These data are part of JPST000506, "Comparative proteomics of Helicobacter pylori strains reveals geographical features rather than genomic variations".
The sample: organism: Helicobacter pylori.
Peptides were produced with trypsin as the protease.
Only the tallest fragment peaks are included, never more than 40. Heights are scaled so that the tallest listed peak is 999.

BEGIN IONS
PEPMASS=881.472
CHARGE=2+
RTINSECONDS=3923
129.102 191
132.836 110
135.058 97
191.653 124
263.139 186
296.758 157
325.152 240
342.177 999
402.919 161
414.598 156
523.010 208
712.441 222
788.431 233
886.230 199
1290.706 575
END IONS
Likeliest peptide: VNQMPSFVFPLVQGAK
Assignment confidence: 60%
Neutral mass: 1760.929 Da
Peaks accounted for: 712.441 = y7, 342.177 = b3, 129.102 = y1-H2O, 325.152 = b3-NH3